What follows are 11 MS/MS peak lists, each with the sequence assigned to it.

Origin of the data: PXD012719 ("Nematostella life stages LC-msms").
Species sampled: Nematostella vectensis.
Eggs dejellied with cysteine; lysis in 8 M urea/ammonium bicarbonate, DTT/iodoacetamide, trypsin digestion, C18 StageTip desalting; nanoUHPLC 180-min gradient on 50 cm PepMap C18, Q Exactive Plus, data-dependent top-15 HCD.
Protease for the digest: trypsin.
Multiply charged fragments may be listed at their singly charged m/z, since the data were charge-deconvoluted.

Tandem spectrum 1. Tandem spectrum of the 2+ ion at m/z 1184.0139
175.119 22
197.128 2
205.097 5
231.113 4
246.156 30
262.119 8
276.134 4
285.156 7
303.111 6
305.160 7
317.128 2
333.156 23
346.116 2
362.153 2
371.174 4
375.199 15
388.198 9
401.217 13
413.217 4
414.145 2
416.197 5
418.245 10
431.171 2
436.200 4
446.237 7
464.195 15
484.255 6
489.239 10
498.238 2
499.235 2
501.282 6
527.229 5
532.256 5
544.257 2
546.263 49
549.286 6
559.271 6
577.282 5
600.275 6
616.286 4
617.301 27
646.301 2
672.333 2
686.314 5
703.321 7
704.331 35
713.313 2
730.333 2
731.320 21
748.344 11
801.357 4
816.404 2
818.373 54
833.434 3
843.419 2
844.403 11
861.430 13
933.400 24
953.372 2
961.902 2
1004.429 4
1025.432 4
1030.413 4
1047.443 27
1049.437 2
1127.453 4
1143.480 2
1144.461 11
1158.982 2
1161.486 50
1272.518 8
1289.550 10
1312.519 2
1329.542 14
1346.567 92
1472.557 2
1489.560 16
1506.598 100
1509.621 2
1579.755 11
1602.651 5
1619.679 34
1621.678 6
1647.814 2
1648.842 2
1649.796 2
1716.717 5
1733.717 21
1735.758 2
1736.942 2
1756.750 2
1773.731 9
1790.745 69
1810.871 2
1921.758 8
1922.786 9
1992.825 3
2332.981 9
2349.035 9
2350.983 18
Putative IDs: {"IGFGAMGNLC(+57.02)GQNNDNSAGNEAR": "very strong"}
Molecular formula: C93H147N33O36S2
Matched intensity: 81%
Cleavages seen: 20 of 22
Assigned peaks:
175.119 y1
205.097 int(GF)
246.156 y2
262.119 int(GFG)
276.134 int(FGA)
285.156 int(GNL)
303.111 int(MGN)
317.128 int(GAMG)
333.156 int(GFGA)
346.116 int(C(+57.02)GQ)
375.199 b4
416.197 int(MGNL)
418.245 a5
446.237 b5
489.239 y4
546.263 y5
549.286 a6
559.271 b6-H2O
577.282 b6
600.275 y6-NH3
616.286 b7-H2O
617.301 y6
686.314 y7-H2O
704.331 y7
730.333 b8-H2O
731.320 b8-NH3
748.344 b8
818.373 y8
833.434 a9
843.419 b9-H2O
844.403 b9-NH3
861.430 b9
933.400 y9
1004.429 b10-NH3
1025.432 y20 2+
1030.413 y10-NH3
1047.443 y10
1143.480 y11-H2O
1144.461 y11-NH3
1161.486 y11
1272.518 y12-NH3
1289.550 y12
1329.542 y13-NH3
1346.567 y13
1489.560 y14-NH3
1506.598 y14
1602.651 y15-NH3
1619.679 y15
1733.717 y16
1773.731 y17-NH3
1790.745 y17
1992.825 b20

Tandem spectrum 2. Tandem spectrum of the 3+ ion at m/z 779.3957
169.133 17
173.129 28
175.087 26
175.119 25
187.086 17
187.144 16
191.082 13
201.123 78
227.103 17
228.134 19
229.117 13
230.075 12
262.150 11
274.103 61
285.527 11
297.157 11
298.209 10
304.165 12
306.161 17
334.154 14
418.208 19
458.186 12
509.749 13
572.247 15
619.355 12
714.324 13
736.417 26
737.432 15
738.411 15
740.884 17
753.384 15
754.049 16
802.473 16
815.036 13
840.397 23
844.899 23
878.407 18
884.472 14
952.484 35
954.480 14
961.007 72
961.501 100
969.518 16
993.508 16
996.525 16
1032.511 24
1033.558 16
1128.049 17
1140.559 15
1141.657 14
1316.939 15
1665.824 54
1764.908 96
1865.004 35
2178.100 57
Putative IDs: {"SADAAGVVWGLFNDMKEELRK": "strong"}
Molecular formula: C103H162N28O32S
Matched intensity: 39%
Cleavages seen: 7 of 20
Assigned peaks:
228.134 int(AGV)
274.103 b3
802.473 y6
952.484 y16-NH3 2+
961.007 y16 2+
961.501 y16 2+ isotope
996.525 y17 2+
1665.824 y13
1764.908 y14
2178.100 y19

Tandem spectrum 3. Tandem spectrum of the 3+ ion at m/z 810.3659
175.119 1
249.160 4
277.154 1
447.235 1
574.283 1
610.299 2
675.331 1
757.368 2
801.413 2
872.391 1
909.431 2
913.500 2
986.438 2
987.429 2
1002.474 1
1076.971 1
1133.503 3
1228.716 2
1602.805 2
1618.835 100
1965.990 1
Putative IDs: {"LYNNDKNSPSYFNDFYNWK": "strong"}
Molecular formula: C113H149N27O34
Matched intensity: 11%
Cleavages seen: 6 of 18
Assigned peaks:
249.160 a2
277.154 b2
447.235 y3
610.299 y4
757.368 y5
872.391 y6
986.438 y7
1076.971 y17 2+

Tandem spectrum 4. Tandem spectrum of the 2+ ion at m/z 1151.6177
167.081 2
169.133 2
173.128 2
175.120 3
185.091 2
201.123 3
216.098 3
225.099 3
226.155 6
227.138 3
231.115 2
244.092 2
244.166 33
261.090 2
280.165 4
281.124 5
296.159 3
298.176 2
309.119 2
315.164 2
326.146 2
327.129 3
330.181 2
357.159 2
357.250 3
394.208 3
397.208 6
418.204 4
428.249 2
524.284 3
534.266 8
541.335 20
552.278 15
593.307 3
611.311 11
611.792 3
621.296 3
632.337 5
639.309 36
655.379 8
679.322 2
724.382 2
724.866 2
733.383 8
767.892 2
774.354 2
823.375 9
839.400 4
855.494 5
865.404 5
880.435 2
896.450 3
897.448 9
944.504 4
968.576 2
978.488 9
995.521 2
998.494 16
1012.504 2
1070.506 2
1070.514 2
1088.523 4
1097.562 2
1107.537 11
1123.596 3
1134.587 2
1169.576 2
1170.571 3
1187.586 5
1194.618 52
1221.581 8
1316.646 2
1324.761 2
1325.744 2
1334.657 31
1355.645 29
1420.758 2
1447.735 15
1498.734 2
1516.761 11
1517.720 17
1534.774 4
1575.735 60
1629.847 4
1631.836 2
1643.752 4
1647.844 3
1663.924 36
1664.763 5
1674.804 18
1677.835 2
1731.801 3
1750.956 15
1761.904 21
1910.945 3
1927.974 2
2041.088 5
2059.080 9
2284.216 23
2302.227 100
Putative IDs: {"(+42.01)-ALSTHSPEIENLLSLNPSIPK": "very strong"}
Molecular formula: C102H168N26O34
Matched intensity: 58%
Cleavages seen: 15 of 20
Assigned peaks:
167.081 int(SP-H2O)
173.128 int(LS-CO)
185.091 int(SP)
201.123 int(LS)
216.098 int(EN-CO)
225.099 int(HS)
226.155 y2-H2O
227.138 b2
244.092 int(EN)
244.166 y2
280.165 int(PSI-H2O)
296.159 b3-H2O
298.176 int(PSI)
315.164 int(SLN)
326.146 int(STH)
357.250 y3
397.208 b4-H2O
428.249 int(NLLS)
524.284 a5
534.266 b5-H2O
541.335 y5
552.278 b5
611.311 a6
621.296 b6-H2O
639.309 b6
655.379 y6
724.382 b13 2+
767.892 b14 2+
855.494 y8
865.404 b8
944.504 y17 2+
968.576 y9
978.488 b9
1107.537 b10
1221.581 b11
1316.646 b12-H2O
1334.657 b12
1447.735 b13
1516.761 b14-H2O
1534.774 b14
1629.847 b15-H2O
1647.844 b15
1663.924 y15
1750.956 y16
1761.904 b16
1927.974 b18-H2O
2059.080 b19
2302.227 precursor

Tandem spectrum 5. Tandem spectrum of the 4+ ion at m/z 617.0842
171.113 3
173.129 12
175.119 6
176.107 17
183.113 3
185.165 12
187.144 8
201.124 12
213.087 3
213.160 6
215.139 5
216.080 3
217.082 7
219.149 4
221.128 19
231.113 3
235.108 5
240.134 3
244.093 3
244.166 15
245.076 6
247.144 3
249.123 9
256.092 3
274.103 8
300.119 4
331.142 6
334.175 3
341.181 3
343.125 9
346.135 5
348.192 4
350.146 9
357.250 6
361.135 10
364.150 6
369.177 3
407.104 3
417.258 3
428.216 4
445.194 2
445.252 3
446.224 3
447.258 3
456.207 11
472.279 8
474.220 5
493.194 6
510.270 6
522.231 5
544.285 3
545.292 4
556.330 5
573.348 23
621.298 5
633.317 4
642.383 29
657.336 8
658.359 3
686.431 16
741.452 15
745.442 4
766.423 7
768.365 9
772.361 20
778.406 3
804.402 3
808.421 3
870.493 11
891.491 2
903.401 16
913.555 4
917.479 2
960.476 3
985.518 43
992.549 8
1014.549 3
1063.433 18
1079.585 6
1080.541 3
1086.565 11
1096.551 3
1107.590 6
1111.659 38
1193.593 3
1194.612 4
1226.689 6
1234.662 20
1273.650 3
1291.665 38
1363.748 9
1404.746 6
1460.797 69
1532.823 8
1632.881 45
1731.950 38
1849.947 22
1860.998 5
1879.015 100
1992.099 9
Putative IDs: {"ISGDTIFVTAPHDPTGGIIGVNRK": "very strong"}
Molecular formula: C109H177N31O34
Matched intensity: 48%
Cleavages seen: 14 of 23
Assigned peaks:
171.113 int(GI)
173.129 a2
183.113 b2-H2O
187.144 int(TI-CO)
201.124 b2
213.087 int(DP)
215.139 int(TI)
217.082 int(DT)
219.149 int(FV-CO)
240.134 b3-H2O
247.144 int(FV)
256.092 int(GDT-H2O)
274.103 int(GDT)
348.192 int(FVT)
350.146 int(PHD)
361.135 int(SGDT)
417.258 y3
446.224 a5
456.207 b5-H2O
474.220 b5
556.330 y11 2+
573.348 y5
686.431 y6
766.423 y15 2+
913.555 y9
1111.659 y11
1226.689 y12
1363.748 y13
1460.797 y14
1632.881 y16
1731.950 y17
1860.998 y18-H2O
1879.015 y18
1992.099 y19

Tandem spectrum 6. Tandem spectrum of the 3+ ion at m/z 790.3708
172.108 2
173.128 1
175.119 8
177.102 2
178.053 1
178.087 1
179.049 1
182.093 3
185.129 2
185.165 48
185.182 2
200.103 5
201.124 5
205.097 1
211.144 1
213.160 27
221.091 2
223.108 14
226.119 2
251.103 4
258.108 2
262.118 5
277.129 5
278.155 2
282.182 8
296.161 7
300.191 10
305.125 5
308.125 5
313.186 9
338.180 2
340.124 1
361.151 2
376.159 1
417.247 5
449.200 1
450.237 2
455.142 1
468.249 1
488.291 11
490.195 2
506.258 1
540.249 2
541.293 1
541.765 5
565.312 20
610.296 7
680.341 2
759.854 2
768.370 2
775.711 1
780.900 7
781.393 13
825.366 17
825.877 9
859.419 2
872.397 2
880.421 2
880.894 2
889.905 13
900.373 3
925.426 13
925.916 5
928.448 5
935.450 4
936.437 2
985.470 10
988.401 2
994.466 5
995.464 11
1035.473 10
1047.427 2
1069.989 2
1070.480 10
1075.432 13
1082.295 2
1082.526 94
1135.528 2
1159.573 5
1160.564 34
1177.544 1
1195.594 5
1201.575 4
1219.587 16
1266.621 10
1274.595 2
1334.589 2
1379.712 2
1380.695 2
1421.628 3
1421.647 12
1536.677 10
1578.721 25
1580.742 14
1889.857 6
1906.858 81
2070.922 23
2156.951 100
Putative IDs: {"VLSYGAELDSDHPGFTDQVYR": "very strong"}
Molecular formula: C105H153N27O36
Matched intensity: 68%
Cleavages seen: 19 of 20
Assigned peaks:
173.128 int(LS-CO)
175.119 y1
177.102 int(GF-CO)
185.165 a2
201.124 int(LS)
205.097 int(GF)
213.160 b2
221.091 int(YG)
223.108 int(SY-CO)
251.103 int(SY)
258.108 int(GAE)
282.182 b3-H2O
300.191 b3
308.125 int(SYG)
338.180 y2
340.124 int(SDH)
541.765 y9 2+
565.312 y4
610.296 y10 2+
680.341 y5
781.393 y6
825.366 y14 2+
880.894 y15-H2O 2+
889.905 y15 2+
925.426 y16 2+
928.448 y7
985.470 y8
1035.473 y18 2+
1069.989 y19-H2O 2+
1070.480 y19-NH3 2+
1082.526 y9
1135.528 y20 2+
1201.575 y10-H2O
1219.587 y10
1334.589 y11
1421.647 y12
1536.677 y13
1889.857 y17-NH3
1906.858 y17
2156.951 y19

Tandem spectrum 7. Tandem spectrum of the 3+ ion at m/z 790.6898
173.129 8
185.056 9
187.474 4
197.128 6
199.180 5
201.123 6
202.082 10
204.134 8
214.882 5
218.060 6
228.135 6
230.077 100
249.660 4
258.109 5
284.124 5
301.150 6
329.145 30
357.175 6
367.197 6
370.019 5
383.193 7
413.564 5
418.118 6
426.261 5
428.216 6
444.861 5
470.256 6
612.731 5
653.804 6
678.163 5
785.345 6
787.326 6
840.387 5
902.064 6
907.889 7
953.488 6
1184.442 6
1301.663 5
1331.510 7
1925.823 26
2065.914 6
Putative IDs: {"DNVVQEIIQFMEHC(+57.02)EMYGK": "very strong"}
Molecular formula: C102H156N26O33S3
Matched intensity: 62%
Cleavages seen: 9 of 18
Assigned peaks:
202.082 a2
204.134 y2
228.135 int(VQ)
230.077 b2
258.109 int(QE)
301.150 a3
329.145 b3
357.175 int(VQE)
367.197 y3
428.216 b4
787.326 y6
907.889 y14 2+
1184.442 y9
1331.510 y10
1925.823 y15-NH3

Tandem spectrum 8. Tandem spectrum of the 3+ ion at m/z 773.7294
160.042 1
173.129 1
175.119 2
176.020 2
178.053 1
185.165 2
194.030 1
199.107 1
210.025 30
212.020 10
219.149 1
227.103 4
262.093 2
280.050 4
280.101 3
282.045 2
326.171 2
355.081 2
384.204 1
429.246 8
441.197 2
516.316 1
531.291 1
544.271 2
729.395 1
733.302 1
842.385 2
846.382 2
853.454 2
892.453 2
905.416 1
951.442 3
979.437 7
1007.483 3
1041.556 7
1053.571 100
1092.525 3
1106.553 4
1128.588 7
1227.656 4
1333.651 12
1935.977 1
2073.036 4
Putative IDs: {"FVHSENQHLVSPEALDLLDR": "strong"}
Molecular formula: C102H159N29O33
Matched intensity: 17%
Cleavages seen: 9 of 19
Assigned peaks:
175.119 y1
219.149 a2
384.204 b3
516.316 y4
842.385 b7
951.442 a8
979.437 b8
1041.556 y9
1092.525 b9
1128.588 y10
1227.656 y11
1935.977 y17
2073.036 y18

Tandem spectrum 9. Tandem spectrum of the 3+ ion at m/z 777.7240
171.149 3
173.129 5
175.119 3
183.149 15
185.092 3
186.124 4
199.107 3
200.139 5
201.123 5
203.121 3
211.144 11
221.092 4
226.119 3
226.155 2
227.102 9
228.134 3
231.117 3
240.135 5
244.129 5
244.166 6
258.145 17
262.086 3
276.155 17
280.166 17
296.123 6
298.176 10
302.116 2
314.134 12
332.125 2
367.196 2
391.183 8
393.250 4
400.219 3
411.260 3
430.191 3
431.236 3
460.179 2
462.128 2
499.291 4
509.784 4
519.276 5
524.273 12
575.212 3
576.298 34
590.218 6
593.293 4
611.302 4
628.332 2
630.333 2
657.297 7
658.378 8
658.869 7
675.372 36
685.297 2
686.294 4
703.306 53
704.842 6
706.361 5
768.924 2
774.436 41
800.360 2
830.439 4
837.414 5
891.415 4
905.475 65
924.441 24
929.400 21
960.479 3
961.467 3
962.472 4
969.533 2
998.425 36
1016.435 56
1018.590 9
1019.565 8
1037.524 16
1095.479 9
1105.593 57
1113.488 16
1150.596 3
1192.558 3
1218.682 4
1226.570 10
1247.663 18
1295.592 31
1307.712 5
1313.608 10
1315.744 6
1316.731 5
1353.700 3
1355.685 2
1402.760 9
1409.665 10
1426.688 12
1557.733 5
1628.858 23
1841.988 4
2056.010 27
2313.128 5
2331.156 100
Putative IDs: {"KDGC(+57.02)ELPESPISIMVVGKDEK": "very strong"}
Molecular formula: C99H167N25O35S2
Matched intensity: 80%
Cleavages seen: 16 of 20
Assigned peaks:
173.129 int(IS-CO)
183.149 int(LP-CO)
185.092 int(SP)
186.124 int(GK)
201.123 int(IS)
203.121 int(MV-CO)
211.144 int(LP)
226.119 b2-H2O
227.102 b2-NH3
231.117 int(MV)
244.129 b2
258.145 y2-H2O
276.155 y2
280.166 int(SPI-H2O)
296.123 int(PES-H2O)
298.176 int(SPI)
314.134 int(PES)
391.183 y3
400.219 int(VGKD)
411.260 int(PISI)
430.191 int(GKDE)
462.128 int(DGC(+57.02)E)
509.784 y9 2+
519.276 y4
524.273 int(PESPI)
576.298 y5
590.218 b5
611.302 int(PESPIS)
657.297 b12 2+
675.372 y6
685.297 b6-H2O
703.306 b6
704.842 b13-H2O 2+
774.436 y7
800.360 b7
905.475 y8
929.400 b8
962.472 b18-NH3 2+
998.425 b9-H2O
1016.435 b9
1095.479 b10-H2O
1105.593 y10
1113.488 b10
1218.682 y11
1226.570 b11
1295.592 b12-H2O
1313.608 b12
1315.744 y12
1402.760 y13
1409.665 b13-NH3
1426.688 b13
1557.733 b14
1628.858 y15
2056.010 b19
2331.156 precursor

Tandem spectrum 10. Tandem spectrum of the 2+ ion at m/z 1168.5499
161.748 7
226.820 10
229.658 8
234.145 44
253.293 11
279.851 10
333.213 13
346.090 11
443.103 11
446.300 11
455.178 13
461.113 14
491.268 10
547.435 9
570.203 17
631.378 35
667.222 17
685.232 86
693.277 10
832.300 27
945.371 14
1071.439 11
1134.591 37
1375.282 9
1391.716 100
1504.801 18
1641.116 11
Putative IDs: {"(-17.03)-QLDDDDFLGSIEC(+57.02)TLGQIVSK": "very strong"}
Molecular formula: C100H158N24O38S
Matched intensity: 77%
Cleavages seen: 10 of 20
Assigned peaks:
234.145 y2
333.213 y3
346.090 int(DDD)
446.300 y4
455.178 b4
461.113 int(DDDD)
570.203 b5
631.378 y6
667.222 b6-H2O
685.232 b6
832.300 b7
1134.591 y10
1391.716 y13
1504.801 y14

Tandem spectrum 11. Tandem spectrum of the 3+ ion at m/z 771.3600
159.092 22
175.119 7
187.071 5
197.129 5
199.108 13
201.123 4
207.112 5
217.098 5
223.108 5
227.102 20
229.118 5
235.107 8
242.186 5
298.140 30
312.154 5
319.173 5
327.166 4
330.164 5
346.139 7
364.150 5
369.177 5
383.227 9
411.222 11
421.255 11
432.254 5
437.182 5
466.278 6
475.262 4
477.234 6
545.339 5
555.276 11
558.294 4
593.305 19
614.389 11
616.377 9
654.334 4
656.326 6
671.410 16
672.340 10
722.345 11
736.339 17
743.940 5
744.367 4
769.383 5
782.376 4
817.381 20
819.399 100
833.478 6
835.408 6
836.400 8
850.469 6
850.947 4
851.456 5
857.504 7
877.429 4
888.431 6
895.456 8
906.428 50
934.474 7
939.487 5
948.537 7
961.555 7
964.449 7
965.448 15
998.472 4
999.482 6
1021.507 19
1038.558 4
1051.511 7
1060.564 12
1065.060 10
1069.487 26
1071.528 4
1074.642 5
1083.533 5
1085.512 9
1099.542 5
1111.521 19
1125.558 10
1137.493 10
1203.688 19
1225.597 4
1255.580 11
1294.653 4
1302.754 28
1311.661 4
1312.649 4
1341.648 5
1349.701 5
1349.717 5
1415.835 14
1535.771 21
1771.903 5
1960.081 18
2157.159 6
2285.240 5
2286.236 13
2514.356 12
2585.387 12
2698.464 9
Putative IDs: {"FSELVYNGFWYSPEGDFVR": "very strong"}
Molecular formula: C111H146N24O31
Matched intensity: 32%
Cleavages seen: 11 of 18
Assigned peaks:
159.092 W immonium
175.119 y1
207.112 a2
217.098 b2-H2O
235.107 b2
312.154 int(SEL-H2O)
330.164 int(SEL)
346.139 b3-H2O
364.150 b3
421.255 y3
437.182 int(WYS)
477.234 b4
558.294 b5-H2O
593.305 y5
722.345 y6
819.399 y7
835.408 b7-H2O
888.431 y8-H2O
906.428 y8
1069.487 y9
1255.580 y10